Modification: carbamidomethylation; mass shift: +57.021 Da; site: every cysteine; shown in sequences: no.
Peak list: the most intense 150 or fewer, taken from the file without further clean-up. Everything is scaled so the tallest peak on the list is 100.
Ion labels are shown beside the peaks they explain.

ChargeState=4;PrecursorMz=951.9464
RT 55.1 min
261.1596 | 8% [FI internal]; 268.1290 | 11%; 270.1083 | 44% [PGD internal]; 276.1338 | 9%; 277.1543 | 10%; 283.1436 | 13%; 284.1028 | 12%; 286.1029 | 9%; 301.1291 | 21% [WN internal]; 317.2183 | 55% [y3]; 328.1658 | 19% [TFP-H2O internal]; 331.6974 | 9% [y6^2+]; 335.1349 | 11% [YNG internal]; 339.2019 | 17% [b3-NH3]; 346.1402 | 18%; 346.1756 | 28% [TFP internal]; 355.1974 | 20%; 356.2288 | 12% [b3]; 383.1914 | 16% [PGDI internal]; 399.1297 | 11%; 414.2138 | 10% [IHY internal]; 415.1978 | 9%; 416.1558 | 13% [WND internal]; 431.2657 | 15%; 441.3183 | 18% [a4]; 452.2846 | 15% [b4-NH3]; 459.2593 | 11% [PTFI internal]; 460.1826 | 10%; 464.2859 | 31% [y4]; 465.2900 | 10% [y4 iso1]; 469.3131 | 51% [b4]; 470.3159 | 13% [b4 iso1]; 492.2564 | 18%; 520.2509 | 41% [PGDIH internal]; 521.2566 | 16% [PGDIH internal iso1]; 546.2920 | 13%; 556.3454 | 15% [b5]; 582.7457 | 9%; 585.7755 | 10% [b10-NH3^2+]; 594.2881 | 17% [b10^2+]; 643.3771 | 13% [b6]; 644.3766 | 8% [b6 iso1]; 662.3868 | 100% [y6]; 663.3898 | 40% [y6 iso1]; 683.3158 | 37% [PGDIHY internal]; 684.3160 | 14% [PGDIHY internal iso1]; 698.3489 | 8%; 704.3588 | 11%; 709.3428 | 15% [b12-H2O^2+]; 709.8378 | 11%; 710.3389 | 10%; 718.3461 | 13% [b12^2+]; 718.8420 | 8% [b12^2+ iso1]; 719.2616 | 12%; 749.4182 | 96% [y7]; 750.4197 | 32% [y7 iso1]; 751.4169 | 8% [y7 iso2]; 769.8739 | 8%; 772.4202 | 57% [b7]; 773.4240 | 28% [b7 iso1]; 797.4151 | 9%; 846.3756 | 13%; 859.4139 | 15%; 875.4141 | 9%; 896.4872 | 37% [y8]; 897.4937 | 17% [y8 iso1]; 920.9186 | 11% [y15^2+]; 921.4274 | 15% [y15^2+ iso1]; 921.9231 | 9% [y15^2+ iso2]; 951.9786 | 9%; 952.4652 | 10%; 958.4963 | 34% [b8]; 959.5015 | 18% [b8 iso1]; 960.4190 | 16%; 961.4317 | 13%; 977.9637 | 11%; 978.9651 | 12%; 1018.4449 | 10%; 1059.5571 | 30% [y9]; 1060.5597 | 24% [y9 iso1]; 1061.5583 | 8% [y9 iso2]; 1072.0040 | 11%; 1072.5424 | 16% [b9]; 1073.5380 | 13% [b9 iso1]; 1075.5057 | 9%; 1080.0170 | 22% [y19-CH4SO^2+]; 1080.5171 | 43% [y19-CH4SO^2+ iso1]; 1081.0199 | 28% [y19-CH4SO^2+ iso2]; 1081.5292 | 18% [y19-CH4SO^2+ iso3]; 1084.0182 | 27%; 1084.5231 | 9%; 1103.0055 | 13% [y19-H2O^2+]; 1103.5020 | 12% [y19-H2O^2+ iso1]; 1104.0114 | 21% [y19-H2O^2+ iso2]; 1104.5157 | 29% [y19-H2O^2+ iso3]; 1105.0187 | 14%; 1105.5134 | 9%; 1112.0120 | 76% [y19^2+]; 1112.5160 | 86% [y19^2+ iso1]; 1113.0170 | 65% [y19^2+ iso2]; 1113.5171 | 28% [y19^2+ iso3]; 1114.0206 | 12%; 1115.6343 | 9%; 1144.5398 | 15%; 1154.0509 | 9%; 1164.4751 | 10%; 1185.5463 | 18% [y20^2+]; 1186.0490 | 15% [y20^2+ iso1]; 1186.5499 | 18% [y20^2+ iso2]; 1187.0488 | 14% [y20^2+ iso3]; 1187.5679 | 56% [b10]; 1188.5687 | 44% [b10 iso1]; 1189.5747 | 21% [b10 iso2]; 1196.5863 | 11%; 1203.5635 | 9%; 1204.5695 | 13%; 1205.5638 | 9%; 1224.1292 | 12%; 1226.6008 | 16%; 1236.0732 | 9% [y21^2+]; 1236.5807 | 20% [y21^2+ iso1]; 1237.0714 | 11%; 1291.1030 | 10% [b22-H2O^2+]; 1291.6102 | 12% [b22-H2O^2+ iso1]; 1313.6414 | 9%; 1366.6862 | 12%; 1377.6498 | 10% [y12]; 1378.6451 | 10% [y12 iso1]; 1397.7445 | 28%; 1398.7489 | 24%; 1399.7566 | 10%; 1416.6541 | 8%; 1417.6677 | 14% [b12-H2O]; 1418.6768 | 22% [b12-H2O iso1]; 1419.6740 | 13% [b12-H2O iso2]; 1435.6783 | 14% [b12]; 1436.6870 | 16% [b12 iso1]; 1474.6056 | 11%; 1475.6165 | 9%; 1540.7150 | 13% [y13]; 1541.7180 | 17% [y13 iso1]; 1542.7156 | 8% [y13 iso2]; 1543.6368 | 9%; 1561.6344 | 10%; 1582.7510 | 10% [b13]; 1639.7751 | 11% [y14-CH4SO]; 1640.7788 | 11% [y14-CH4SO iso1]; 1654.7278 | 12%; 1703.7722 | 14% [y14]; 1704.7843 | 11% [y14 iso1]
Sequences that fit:
1. KLNISSEWNDFTFPGDIHYYNGM(ox)YFSPTFIGK (99%)
Intensity explained: 74%
Protein match: Exported protein, putative phage protein (VSAL_I1922, B6EGM7)
Location: 479-510
Species: Aliivibrio salmonicida
Precursor neutral mass: 3803.756 Da
Order not fixed by the main ion series: K1-N3, P14-I17, N21-M23, P27-T28, I30-K32

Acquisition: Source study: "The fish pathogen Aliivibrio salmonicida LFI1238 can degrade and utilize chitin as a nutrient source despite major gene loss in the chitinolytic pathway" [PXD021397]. The sample material stems from Aliivibrio salmonicida LFI1238. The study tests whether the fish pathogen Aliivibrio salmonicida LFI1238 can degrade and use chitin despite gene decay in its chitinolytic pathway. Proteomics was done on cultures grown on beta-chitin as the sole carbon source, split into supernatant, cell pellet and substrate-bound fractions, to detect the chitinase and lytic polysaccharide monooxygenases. Digestion protease: trypsin. The instrument in this experiment was Q Exactive; ions were fragmented by HCD.